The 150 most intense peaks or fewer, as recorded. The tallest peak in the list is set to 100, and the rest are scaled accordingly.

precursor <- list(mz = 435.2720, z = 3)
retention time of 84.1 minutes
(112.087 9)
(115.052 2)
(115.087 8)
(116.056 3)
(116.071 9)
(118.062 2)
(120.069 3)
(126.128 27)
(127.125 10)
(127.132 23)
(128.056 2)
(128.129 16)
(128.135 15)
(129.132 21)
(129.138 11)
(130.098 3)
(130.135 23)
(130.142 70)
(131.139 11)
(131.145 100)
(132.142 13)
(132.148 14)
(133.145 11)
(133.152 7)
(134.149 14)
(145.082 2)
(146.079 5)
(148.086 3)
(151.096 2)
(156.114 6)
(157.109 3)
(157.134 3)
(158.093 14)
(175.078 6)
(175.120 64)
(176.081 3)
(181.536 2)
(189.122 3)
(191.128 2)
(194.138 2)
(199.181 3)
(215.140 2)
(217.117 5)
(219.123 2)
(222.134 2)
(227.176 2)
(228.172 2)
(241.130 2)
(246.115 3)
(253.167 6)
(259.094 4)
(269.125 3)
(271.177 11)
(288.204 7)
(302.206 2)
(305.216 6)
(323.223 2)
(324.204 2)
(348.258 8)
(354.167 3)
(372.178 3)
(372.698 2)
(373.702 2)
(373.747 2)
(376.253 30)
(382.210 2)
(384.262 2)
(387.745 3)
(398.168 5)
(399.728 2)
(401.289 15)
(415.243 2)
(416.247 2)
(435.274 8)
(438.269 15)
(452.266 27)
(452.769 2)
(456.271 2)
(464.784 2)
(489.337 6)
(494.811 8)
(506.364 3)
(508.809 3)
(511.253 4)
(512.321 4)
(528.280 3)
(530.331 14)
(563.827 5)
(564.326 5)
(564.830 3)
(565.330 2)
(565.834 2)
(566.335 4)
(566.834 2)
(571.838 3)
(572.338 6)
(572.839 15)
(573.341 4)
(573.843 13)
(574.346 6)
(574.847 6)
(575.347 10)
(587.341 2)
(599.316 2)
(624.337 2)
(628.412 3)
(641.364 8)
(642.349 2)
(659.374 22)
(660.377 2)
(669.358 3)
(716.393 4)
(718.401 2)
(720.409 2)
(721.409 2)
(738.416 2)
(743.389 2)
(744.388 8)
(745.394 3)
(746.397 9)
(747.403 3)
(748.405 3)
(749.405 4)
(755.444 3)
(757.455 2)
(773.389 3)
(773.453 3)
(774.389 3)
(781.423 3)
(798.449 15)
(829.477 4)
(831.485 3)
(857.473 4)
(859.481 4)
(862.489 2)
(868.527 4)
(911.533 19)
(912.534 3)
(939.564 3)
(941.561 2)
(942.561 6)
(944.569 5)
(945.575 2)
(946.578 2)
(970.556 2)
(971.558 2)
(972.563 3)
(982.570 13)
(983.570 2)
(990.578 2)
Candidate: (tmtpro)-AIREELLR
Est. probability: 99%
PTMs: a TMTpro tag on the N-terminus
Molecular formula: C51[13C]7H103N15[15N]2O16
Calculated mass: 1302.7944 Da
Mass error: -0.2 ppm
Matched intensity: 66%
Bond coverage: 7 of 7
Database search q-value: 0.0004
Neutral mass: 1302.794 Da
Assigned peaks:
imm R-NH3: 112.087
reporter: 126.128
reporter: 127.125
reporter: 127.132
reporter: 128.129
reporter: 128.135
reporter: 129.132
reporter: 129.138
reporter: 130.135
reporter: 130.142
reporter: 131.139
reporter: 131.145
reporter: 132.142
reporter: 132.148
reporter: 133.145
reporter: 133.152
reporter: 134.149
y1-H2O: 157.109
y1-NH3: 158.093
y1: 175.120
internal LL-CO: 199.181
internal LL: 227.176
internal EE: 259.094
y2-NH3: 271.177
y2: 288.204
intact tag: 305.216
b3 2+: 323.223
a1: 348.258
internal EEL-H2O: 354.167
internal EEL: 372.178
b1: 376.253
y3-NH3: 384.262
b4 2+: 387.745
y6-NH3 2+: 399.728
y3: 401.289
p 3+: 435.274
b5 2+: 452.266
b5 2+ isotope: 452.769
y7-NH3 2+: 456.271
y7 2+: 464.784
b2: 489.337
b6 2+: 508.809
y4-H2O: 512.321
internal IREE: 528.280
y4: 530.331
b3-NH3: 628.412
y5-H2O: 641.364
y5-NH3: 642.349
y5: 659.374
y5 isotope: 660.377
b4-NH3: 757.455
y6-NH3: 798.449
y7-NH3: 911.533
y7-NH3 isotope: 912.534

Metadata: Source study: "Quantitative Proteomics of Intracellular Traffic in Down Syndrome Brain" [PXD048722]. This sample is of Mus musculus origin. Conditions of this sample: strain: Ts65Dn x B6C3F1 offspring; material: cerebral cortex synaptic fraction; extract: Triton-insoluble synaptic fraction. Proteolytic enzyme: trypsin. Spectra were acquired on Orbitrap Fusion.